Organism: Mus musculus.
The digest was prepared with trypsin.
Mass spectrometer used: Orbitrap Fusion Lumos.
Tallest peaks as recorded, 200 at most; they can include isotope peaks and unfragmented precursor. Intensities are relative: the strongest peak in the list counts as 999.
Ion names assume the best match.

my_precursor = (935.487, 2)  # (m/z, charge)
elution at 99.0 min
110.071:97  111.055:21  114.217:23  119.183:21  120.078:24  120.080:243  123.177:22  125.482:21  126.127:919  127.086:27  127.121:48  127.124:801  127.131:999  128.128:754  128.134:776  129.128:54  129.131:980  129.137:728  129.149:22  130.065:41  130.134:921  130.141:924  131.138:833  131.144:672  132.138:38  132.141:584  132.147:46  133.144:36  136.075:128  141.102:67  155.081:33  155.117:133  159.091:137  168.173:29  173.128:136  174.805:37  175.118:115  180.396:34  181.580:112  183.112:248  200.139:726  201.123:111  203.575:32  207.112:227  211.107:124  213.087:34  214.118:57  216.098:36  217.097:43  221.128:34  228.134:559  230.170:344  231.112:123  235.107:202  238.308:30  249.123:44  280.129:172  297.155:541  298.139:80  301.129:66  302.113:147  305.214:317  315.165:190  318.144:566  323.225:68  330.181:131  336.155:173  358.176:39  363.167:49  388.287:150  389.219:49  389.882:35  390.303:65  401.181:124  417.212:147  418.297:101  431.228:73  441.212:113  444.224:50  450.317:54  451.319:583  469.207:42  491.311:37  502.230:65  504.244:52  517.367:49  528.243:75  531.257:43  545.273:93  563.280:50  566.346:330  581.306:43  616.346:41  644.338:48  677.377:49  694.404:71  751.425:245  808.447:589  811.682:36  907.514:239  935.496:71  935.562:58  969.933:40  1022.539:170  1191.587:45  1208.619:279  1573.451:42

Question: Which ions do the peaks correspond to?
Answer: 451.32 = y1+ +K(+304.21); 566.35 = y2+ +D; 694.40 = y3+ +Q; 751.43 = y4+ +G; 808.45 = y5+ +G; 907.51 = y6+ +V; 1022.54 = y7+ +D; 1208.62 = y8+ +W; 228.13 = b2+ +NI; 315.17 = b3+ +S; 563.28 = b5+ +FT; 677.38 = y3-NH3+; 1191.59 = y8-NH3+; 211.11 = b2-NH3+; 297.16 = b3-H2O+; 298.14 = b3-NH3+; 444.22 = b4-H2O+; 545.27 = b5-H2O+; 644.34 = b6-H2O+; 200.14 = a2+; 173.13 = int IS-CO; 183.11 = int IS-H2O; 201.12 = int IS; 207.11 = int SF-CO; 214.12 = int VGG; 217.10 = int SF-H2O; 221.13 = int FT-CO; 231.11 = int FT-H2O; 235.11 = int SF; 249.12 = int FT; 302.11 = int WD; 318.14 = int SFT-H2O; 336.16 = int SFT; 401.18 = int VWD; 502.23 = int TVWD; 120.08 = imm. F; 159.09 = imm. W; 305.21 = whole tag; 126.13 = reporter ion; 127.12 = reporter ion; 127.12 = reporter ion; 127.13 = reporter ion; 128.13 = reporter ion; 128.13 = reporter ion; 129.13 = reporter ion; 129.13 = reporter ion; 129.14 = reporter ion; 130.13 = reporter ion; 130.14 = reporter ion; 131.14 = reporter ion; 131.14 = reporter ion; 132.14 = reporter ion; 132.14 = reporter ion; 132.15 = reporter ion; 133.14 = reporter ion

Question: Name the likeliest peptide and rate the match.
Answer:
- NISFTVWDVGGQDK(+304.21) | 99%

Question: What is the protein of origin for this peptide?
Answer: ADP-ribosylation factor 1 (Arf1, P84078), residues 60 to 73; the same sequence is also encoded elsewhere (other genes: 2).